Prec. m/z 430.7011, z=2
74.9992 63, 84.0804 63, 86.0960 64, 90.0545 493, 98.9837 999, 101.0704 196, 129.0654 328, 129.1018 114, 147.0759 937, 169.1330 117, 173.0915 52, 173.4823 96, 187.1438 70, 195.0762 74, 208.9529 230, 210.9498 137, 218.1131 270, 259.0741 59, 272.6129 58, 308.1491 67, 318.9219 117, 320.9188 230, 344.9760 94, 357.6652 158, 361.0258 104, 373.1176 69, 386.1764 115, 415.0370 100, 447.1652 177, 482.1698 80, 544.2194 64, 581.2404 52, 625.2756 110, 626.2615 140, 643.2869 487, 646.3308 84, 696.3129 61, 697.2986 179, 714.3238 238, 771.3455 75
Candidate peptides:
- QM[Oxidation]NGPVAGA: confident, 99%
Modifications: oxidation on M2
Mass error: +2.1 ppm
Intensity explained: 54%
Measured neutral mass: 859.388 Da
Peak identities:
y1 90.0545
a1 101.0704
y2-H2O 129.0654
y2 147.0759
y3 218.1131
b2-NH3 259.0741
b3-NH3 373.1176
b4 447.1652
b5 544.2194
b6-H2O 625.2756
b6-NH3 626.2615
b6 643.2869
b7-H2O 696.3129
b7-NH3 697.2986
b7 714.3238
b8 771.3455

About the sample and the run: Sample source (organism): Homo sapiens. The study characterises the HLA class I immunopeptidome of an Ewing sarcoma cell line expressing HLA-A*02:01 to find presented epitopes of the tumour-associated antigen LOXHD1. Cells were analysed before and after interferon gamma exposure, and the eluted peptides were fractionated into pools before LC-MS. The sample: run type: fraction series; strain: SK-N-MC expressing HLA-A*02:01; material: cells; health: Ewing sarcoma; treatment: interferon gamma; dose: 100 IU/mL; time: 24 h; extract: HLA class I peptides (bb7.2 immunoprecipitation); fraction: 9. Sample preparation did not include digestion with a protease. Instrument: Orbitrap Fusion; fragmentation: HCD.